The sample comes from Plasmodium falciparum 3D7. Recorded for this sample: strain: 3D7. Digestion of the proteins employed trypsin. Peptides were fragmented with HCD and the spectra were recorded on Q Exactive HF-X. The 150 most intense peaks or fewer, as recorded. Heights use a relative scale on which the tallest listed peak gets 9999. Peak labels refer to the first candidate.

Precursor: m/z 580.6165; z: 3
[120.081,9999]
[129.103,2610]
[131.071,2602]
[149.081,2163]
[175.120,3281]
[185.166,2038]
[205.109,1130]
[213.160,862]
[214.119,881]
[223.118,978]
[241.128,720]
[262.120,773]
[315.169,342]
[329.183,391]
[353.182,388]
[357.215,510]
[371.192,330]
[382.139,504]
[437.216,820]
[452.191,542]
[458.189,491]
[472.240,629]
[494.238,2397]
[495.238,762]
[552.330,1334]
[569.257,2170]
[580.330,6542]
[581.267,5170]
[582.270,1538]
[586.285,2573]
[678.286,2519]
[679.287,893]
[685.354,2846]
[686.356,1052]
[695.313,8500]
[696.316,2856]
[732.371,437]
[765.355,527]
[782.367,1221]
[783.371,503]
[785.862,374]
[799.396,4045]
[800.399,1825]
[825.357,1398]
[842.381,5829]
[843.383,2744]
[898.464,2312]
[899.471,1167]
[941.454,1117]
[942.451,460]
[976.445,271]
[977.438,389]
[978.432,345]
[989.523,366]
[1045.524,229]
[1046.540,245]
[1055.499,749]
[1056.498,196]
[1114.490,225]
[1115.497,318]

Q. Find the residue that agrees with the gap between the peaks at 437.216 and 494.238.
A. Delta = 57.022; match: glycine (G) (residue mass 57.021).

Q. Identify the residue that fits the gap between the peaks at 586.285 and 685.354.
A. That is a gap of 99.069, so it matches valine (V) (residue mass 99.068).

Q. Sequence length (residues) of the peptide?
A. Number of residues: 15.

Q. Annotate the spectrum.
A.
* 120.08 = imm F
* 175.12 = y(1)
* 214.12 = internal NV
* 262.12 = internal FN
* 357.22 = b(3)
* 437.22 = y(3)
* 458.19 = internal VEDN
* 472.24 = b(4)
* 494.24 = y(4)
* 495.24 = y(4)+i
* 569.26 = b(5)-17
* 586.29 = b(5)
* 678.29 = y(6)-17
* 679.29 = y(6)-17+i
* 685.35 = b(6)
* 686.36 = b(6)+i
* 695.31 = y(6)
* 696.32 = y(6)+i
* 782.37 = b(7)-17
* 783.37 = b(7)-17+i
* 799.40 = b(7)
* 800.40 = b(7)+i
* 825.36 = y(7)-17
* 842.38 = y(7)
* 843.38 = y(7)+i
* 898.46 = b(8)
* 899.47 = b(8)+i
* 941.45 = y(8)
* 942.45 = y(8)+i
* 1055.50 = y(9)
* 1056.50 = y(9)+i

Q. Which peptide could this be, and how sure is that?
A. KVEDNVNVFNSGFDR, 99%

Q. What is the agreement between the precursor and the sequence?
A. By calculation the m/z is 580.6164, which means an error of +0.1 ppm.

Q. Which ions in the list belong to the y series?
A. y1, y3, y4, y6, y7, y8 and y9.